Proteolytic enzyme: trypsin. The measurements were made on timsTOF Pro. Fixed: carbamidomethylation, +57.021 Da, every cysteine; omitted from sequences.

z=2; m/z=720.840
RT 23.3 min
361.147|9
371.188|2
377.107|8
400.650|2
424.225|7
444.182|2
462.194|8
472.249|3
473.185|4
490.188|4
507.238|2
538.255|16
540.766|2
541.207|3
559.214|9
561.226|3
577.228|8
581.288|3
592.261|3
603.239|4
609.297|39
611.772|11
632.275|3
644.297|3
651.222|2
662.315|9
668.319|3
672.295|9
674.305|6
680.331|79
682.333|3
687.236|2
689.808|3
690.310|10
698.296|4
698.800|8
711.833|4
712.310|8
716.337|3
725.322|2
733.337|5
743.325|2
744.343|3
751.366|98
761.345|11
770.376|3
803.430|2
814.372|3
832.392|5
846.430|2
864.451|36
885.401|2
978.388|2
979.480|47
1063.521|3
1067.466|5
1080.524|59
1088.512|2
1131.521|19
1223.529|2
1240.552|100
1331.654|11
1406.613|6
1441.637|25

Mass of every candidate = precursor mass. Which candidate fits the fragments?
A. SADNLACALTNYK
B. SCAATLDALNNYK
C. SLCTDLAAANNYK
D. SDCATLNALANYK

C - SLCTDLAAANNYK. Matching b and y ions: 2 for A, 3 for B, 17 for C and 2 for D.

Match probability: 99%
Peaks accounted for: 361.147 = b3; 371.188 = internal DLAA; 377.107 = internal CTD; 424.225 = y3; 444.182 = b4-H2O; 462.194 = b4; 538.255 = y4; 540.766 = y10++; 559.214 = b5-H2O; 577.228 = b5; 592.261 = y5-NH3; 609.297 = y5; 611.772 = y11-H2O++; 662.315 = a6; 668.319 = y12-H2O++; 672.295 = b6-H2O; 680.331 = y6; 690.310 = b6; 711.833 = parent-H2O++; 743.325 = b7-H2O; 751.366 = y7; 761.345 = b7; 814.372 = b8-H2O; 832.392 = b8; 864.451 = y8; 885.401 = b9-H2O; 979.480 = y9; 1080.524 = y10; 1131.521 = b11; 1223.529 = y11-NH3; 1240.552 = y11